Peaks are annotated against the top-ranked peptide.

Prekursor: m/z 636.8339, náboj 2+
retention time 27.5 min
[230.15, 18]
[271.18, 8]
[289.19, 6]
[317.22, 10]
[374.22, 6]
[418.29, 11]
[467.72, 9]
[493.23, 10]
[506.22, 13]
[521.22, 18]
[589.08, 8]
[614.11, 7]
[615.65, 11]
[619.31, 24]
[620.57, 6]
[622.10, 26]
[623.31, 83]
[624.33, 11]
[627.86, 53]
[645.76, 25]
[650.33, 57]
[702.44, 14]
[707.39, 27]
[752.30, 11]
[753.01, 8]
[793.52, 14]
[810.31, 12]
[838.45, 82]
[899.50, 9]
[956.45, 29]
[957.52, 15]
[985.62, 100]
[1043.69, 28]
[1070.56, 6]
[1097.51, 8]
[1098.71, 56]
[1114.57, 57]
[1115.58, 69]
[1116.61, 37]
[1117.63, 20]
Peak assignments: {"985.62": "b7", "623.31": "y5", "838.45": "b6", "650.33": "b4", "1098.71": "b8", "627.86": "prec-H2O++", "956.45": "y8", "707.39": "b5", "521.22": "b3", "957.52": "y8 isotope", "810.31": "a6", "752.30": "y6", "624.33": "y5 isotope", "418.29": "y3-NH3", "317.22": "b1", "493.23": "a3", "899.50": "y7", "271.18": "y2-NH3", "1070.56": "a8", "374.22": "b2", "289.19": "a1"}
First choice: (tmt)-SGFEGMFIR
Chance of being right: 99%
Mods: a TMT 6/10/11-plex tag on the N-terminus
Calculated mass: 1271.6535 Da
Precursor mass error: -0.2 ppm
Share of listed intensity explained: 61%
Backbone bonds with an ion: 8 of 8
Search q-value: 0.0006
Protein match: E3 SUMO-protein ligase RanBP2 (RANBP2, P49792)
Observed mass: 1271.653 Da

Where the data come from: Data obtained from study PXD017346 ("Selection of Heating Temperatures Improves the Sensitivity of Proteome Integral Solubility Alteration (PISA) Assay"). The sample is from Homo sapiens. Conditions of this sample: material: cell line lysate. Enzymatic digestion was performed using trypsin. MS2 spectra: CID, acquired on Orbitrap Fusion. Expect fragment mass errors of up to 0.5 m/z.